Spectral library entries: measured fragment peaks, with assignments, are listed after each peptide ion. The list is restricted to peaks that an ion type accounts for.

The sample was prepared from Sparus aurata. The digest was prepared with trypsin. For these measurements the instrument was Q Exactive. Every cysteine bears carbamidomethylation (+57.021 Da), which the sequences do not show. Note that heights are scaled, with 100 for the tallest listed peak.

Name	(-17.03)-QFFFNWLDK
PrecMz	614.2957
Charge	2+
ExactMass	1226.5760
86.096[2%] <imm L/I>,
120.080[100%] <imm F>,
129.101[4%] <y1-H2O>,
130.085[4%] <y1-NH3>,
147.112[7%] <y1>,
159.090[4%] <imm W>,
231.111[9%] <a2>,
244.127[1%] <y2-H2O>,
245.111[1%] <y2-NH3>,
259.106[2%] <b2>,
262.117[5%] <FN internal>,
262.138[14%] <y2>,
267.147[7%] <FF-CO internal>,
273.132[3%] <NW-CO internal>,
295.142[2%] <FF internal>,
301.127[5%] <NW internal>,
375.221[9%] <y3>,
378.178[2%] <a3>,
406.173[5%] <b3>,
409.184[2%] <FFN internal>,
414.210[3%] <NWL internal>,
415.192[1%] <WLD internal>,
448.195[4%] <FNW internal>,
561.300[8%] <y4>,
658.314[2%] <y5-NH3>,
675.341[12%] <y5>,
805.382[1%] <y6-NH3>,
822.408[10%] <y6>,
853.360[1%] <b6>,
969.475[2%] <y7>
Confidence: 99%

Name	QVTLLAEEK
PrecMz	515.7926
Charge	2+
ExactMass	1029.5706
74.061[18%] <imm T>,
84.045[19%] <imm E-H2O>,
84.081[27%] <imm K-NH3>,
86.097[100%] <imm L/I>,
101.071[33%] <a1>,
147.113[13%] <y1>,
200.139[30%] <a2>,
210.124[13%] <b2-H2O>,
228.133[14%] <b2>,
276.156[21%] <y2>,
405.199[15%] <y3>,
476.236[22%] <y4>,
537.339[14%] <b5-H2O>,
589.317[17%] <y5>,
702.400[13%] <y6>,
803.449[14%] <y7>
Confidence: 99%